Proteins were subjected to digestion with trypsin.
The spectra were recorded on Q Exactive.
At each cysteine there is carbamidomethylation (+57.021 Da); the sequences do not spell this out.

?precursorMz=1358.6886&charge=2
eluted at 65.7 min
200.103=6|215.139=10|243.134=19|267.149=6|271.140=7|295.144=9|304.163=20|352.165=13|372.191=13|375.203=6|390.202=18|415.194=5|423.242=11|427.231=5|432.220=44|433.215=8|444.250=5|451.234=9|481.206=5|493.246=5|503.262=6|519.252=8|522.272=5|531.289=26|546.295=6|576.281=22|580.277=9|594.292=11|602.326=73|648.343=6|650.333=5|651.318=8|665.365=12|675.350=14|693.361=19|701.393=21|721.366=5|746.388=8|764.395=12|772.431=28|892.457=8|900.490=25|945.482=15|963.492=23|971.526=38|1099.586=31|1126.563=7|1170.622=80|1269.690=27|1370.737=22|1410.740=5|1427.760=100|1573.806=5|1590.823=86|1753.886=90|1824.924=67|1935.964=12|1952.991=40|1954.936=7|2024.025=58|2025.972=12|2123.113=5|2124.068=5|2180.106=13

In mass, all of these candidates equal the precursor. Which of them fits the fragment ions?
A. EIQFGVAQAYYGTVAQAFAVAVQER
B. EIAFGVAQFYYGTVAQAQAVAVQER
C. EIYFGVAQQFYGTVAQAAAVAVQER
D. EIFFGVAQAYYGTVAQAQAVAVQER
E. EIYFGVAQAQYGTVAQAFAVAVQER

D, namely EIFFGVAQAYYGTVAQAQAVAVQER. Matched b and y fragment ions: 7 for A, 18 for B, 8 for C, 27 for D and 7 for E.

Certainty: 0.99
Fragment ions:
y2	304.163
y3	432.220
y4	531.289
y5	602.326
y6	701.393
y7	772.431
y8	900.490
y9	971.526
y10	1099.586
y11	1170.622
y12	1269.690
y13	1370.737
y14	1427.760
y15	1590.823
y16	1753.886
y17	1824.924
y18	1952.991
y19	2024.025
y21	2180.106
b2	243.134
b3	390.202
b5	594.292
b6	693.361
b7	764.395
b8	892.457
b9	963.492
b10	1126.563
y3-17	415.194
y14-17	1410.740
y15-17	1573.806
y18-17	1935.964
b3-18	372.191
b5-18	576.281
b6-18	675.350
b7-18	746.388
b9-18	945.482
a2	215.139
a6	665.365
int(AQ)	200.103
int(FF-28)	267.149
int(AQA)	271.140
int(FF)	295.144
int(FFG)	352.165
int(FGVA)	375.203
int(FFGV)	451.234